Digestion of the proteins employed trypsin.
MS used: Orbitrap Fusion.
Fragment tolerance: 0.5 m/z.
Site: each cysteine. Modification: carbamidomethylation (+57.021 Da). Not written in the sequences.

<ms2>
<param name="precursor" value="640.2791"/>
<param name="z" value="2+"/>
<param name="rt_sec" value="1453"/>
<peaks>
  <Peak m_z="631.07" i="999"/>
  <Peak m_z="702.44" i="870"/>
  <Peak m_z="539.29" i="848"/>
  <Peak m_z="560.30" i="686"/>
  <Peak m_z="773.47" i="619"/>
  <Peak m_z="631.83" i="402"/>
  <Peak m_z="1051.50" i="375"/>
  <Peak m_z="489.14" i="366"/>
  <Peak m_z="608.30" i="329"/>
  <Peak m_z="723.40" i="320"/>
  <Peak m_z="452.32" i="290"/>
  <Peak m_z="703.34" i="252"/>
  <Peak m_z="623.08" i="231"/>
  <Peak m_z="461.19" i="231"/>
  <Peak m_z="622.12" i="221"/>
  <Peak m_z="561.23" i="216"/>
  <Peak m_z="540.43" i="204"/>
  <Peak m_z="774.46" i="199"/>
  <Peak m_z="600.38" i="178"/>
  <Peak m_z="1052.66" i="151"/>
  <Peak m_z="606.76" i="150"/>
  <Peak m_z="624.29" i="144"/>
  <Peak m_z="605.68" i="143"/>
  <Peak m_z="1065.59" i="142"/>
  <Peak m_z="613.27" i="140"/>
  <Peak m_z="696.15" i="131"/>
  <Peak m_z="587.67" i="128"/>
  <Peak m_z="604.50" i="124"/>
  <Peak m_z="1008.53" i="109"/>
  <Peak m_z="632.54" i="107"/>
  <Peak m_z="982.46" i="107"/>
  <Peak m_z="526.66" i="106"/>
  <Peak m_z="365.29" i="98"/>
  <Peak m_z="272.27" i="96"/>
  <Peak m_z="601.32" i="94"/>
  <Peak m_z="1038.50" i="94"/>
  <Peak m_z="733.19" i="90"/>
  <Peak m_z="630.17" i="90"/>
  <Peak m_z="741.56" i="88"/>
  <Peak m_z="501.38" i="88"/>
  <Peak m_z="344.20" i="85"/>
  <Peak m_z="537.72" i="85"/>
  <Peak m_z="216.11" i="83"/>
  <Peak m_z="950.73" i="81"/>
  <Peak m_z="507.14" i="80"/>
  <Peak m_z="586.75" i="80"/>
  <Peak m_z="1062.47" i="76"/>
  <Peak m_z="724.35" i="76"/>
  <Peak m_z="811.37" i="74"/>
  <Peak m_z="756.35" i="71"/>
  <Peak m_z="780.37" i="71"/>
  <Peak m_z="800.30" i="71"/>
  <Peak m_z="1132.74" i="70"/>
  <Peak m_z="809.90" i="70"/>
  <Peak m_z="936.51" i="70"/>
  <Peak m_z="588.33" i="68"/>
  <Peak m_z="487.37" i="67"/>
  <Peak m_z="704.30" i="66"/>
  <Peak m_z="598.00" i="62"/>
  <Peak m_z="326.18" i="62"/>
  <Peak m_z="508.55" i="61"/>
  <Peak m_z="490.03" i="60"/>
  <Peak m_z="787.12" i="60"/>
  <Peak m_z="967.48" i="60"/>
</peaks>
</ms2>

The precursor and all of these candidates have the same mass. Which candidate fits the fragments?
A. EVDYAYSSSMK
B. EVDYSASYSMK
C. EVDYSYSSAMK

EVDYAYSSSMK (A).

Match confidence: 99%
Peaks accounted for: {"y3": 365.29, "y4": 452.32, "y5": 539.29, "y6": 702.44, "y7": 773.47, "y8": 936.51, "y9": 1051.50, "b3": 344.20, "b4": 507.14, "y7-NH3": 756.35, "b3-H2O": 326.18, "b5-H2O": 560.30, "b6-H2O": 723.40, "b7-NH3": 811.37, "p-H2O²⁺": 631.07, "y5+i": 540.43, "b5-H2O+i": 561.23, "y6+i": 703.34, "b6-H2O+i": 724.35, "y7+i": 774.46, "y9+i": 1052.66}